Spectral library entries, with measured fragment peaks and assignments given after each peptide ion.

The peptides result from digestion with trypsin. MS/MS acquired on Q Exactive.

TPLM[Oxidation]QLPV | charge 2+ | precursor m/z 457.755
69.071 1
70.066 100 immonium P
72.082 17 immonium V
74.061 3 a1
84.045 11 immonium Q-NH3
84.082 13
86.097 69 immonium L/I
102.056 3
110.072 3
116.071 10
118.087 2 y1
120.081 7
121.029 2
129.103 4
130.050 3
130.086 7
132.102 3
136.076 4
139.093 2
139.156 2
147.113 8
165.069 1
169.134 4
171.113 2 a2
175.072 2
183.149 3
187.108 1
197.129 2 y2-H2O
199.108 3 b2
201.123 8
210.149 2
211.093 2
213.123 2
213.160 2
215.139 81 y2
217.118 1
221.129 3
225.043 1
228.159 2
229.119 2
235.107 1
239.095 1
249.124 1
255.134 2
261.126 2 internal LM[Oxidation]
262.149 1
276.101 6 internal M[Oxidation]Q
280.149 2
294.181 4 b3-H2O
299.062 2
312.192 4 b3
325.187 2
327.095 1
336.691 1
337.213 1
341.243 2
358.180 7 internal PLM[Oxidation]
375.206 2
389.185 3 internal LM[Oxidation]Q
395.229 3 b4-CH4SO
421.280 4
441.217 1 b4-H2O
476.254 14
486.239 6 internal PLM[Oxidation]Q
505.279 1
523.287 5 b5-CH4SO
559.290 2 a5
569.278 4 b5-H2O
587.286 29 b5
599.322 2 internal PLM[Oxidation]QL
608.375 1
618.360 3
636.371 3 b6-CH4SO
655.349 4
672.374 6 a6
682.353 3 b6-H2O
700.370 9 b6
879.618 2
894.280 3
912.293 5
915.444 1
Match probability: 98%

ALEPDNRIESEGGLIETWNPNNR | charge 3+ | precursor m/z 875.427
183.149 4
185.129 15 b2
185.165 6
186.076 6
197.129 4
201.124 5
204.087 7
213.087 6 internal PD
215.139 8 internal LE-CO
216.098 4
217.082 4 internal ES
217.118 4
227.103 6 internal EP
229.155 6
231.098 5 internal ET
241.082 4
243.134 10 internal LE
244.093 8 internal EGG
244.166 4
245.077 3
245.113 4
254.151 2
258.145 3
259.105 3
261.394 2
263.104 3
266.150 2
270.110 2
288.155 3
298.139 3
300.155 2
302.136 2
316.185 3
329.183 3
340.151 3
341.218 16 internal GGLI
342.202 3
344.182 3 internal IET
357.177 7 internal EGGL
385.208 24
398.104 2
409.079 3
422.155 3
449.181 3
457.229 5
458.289 3
466.204 5
483.231 13 y4-NH3
500.258 34 y4
521.228 3
570.786 4
597.278 5 y5-NH3
614.300 33 y5
626.748 4
641.280 5
664.214 5
683.820 8
685.327 2
727.371 8
737.327 4
741.868 4
754.841 4
800.381 31 y6
810.958 4
834.964 4
836.387 4
847.706 4
901.427 44 y7
990.831 4
1012.455 5 y8-H2O
1030.469 65 y8
1050.014 15 y18^2
1050.531 4
1055.477 10
1101.417 4
1118.498 5
1143.551 29 y9
1168.554 10 b21^2
1212.576 6
1282.557 5
1368.641 36 b13
1394.636 5
1410.687 7
1453.726 10 a14
1481.735 18 b14
1538.656 7
1637.721 18
2021.915 6
2311.105 100 y20
Match probability: 99%

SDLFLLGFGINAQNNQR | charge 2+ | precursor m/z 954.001
136.076 24
138.055 10
147.077 4
147.113 5
159.092 4
168.066 4
173.092 5
173.129 4
175.119 8 y1
183.113 4
183.150 21
186.076 6
187.108 5
197.129 4
201.124 11
203.066 4 b2
204.087 11
211.145 10
213.089 3
213.124 8
217.118 5
218.150 4
227.103 10
227.176 6
228.134 4
229.119 8
229.155 8
231.098 4
234.111 4
240.134 4
243.135 5
254.151 4
254.453 4
261.160 11
265.121 4
270.735 3
282.709 4
286.140 4
298.177 8
301.188 5
312.156 4
316.151 25 b3
333.178 5
342.201 4
350.136 5
354.658 4
404.433 4
413.204 13
456.312 100
463.220 11 b4
481.818 5
509.515 5
574.321 15
608.434 5
613.864 5
681.285 10
730.365 6 y6
770.444 12
772.770 6
840.374 24
844.408 13 y7
857.474 18
859.476 8
864.346 7
957.484 6 y8
1014.510 34 y9
1061.565 28
1161.578 10 y10
1164.365 8
1218.604 74 y11
1277.653 8
1278.641 16
1331.689 22 y12
1333.680 11
1376.707 13 b13
1445.760 13
1587.855 11
1810.578 10
Match probability: 90%